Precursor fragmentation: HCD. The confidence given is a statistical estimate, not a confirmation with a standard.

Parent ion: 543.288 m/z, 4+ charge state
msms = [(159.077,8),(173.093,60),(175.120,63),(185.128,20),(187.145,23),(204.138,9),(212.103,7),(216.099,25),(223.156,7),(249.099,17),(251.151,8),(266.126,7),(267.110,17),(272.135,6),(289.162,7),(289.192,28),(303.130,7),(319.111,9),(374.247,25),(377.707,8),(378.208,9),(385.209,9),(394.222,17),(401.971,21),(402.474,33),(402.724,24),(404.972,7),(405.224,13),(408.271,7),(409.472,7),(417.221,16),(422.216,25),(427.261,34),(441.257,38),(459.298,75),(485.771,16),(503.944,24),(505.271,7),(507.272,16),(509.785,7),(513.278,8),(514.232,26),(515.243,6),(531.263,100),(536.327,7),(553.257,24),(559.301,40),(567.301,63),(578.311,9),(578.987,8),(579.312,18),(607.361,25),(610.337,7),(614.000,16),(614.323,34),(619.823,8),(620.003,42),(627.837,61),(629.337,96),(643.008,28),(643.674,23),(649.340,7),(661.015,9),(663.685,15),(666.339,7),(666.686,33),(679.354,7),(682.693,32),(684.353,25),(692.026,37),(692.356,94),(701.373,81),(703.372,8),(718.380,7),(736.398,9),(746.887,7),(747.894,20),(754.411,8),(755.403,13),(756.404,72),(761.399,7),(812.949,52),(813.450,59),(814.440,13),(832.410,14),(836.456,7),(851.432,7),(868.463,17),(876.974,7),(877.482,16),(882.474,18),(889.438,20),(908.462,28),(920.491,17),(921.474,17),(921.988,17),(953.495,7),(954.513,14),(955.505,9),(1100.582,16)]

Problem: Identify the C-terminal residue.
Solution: The residue is arginine (R).

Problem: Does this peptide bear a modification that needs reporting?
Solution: No modification to report.

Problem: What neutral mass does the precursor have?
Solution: 2169.123 Da, obtained as 4 × (m/z − 1.00728).

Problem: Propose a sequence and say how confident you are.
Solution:
1. TAASSQLKEHFAQFGHVRR, probability 99%

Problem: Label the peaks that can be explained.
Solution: y11 2+ 692.356; y12 2+ 756.404; y1 175.120; y10 2+ 627.837; b2 173.093; y13 2+ 13C 813.450; y13 2+ 812.949; y9 2+ 559.301; y17 3+ 666.686; y16 3+ 643.008; y12-NH3 2+ 747.894; y7-NH3 882.474; y14-NH3 2+ 868.463; y15 2+ 920.491; b8 2+ 394.222; y15 3+ 614.000; y8 2+ 485.771; y9-NH3 1100.582; y16-NH3 2+ 955.505; y6-NH3 754.411; y6-NH3 2+ 377.707; int(SSQ) 303.130; y14 2+ 876.974

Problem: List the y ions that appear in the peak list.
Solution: y1, y8, y9, y10, y11, y12, y13, y14, y15, y16 and y17.

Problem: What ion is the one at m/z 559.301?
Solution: The ion y9 2+ gives the peak at m/z 559.301; it corresponds to the last 9 residues (FAQFGHVRR), charge 2+.